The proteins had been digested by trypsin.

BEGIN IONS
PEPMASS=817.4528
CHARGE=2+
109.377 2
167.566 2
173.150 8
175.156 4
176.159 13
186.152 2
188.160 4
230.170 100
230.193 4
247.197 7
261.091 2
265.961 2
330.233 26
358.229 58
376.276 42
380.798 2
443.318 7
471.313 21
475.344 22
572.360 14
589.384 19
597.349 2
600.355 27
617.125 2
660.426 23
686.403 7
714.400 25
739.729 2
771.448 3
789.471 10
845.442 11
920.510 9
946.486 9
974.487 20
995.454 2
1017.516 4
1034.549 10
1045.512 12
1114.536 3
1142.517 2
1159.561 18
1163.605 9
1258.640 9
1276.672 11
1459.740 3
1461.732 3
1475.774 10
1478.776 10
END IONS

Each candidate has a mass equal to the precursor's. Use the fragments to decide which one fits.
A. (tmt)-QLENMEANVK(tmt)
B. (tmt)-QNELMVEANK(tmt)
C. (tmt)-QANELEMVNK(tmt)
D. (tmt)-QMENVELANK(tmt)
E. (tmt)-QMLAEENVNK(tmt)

(tmt)-QLENMEANVK(tmt), option A. Count of matched b and y ions: 18 for A, 8 for B, 6 for C, 4 for D and 6 for E.

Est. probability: 99%
Fragment assignments:
ion	m/z
tag ion	230.170
int(ME)	261.091
a1+	330.233
b1+	358.229
y1+	376.276
a2+	443.318
b2+	471.313
y2+	475.344
a3+	572.360
y3+	589.384
b3+	600.355
y4+	660.426
a4+	686.403
b4+	714.400
y5-H2O+	771.448
y5+	789.471
b5+	845.442
y6+	920.510
a6+	946.486
b6+	974.487
y7-NH3+	1017.516
y7+	1034.549
b7+	1045.512
b8-NH3+	1142.517
b8+	1159.561
y8+	1163.605
b9+	1258.640
y9+	1276.672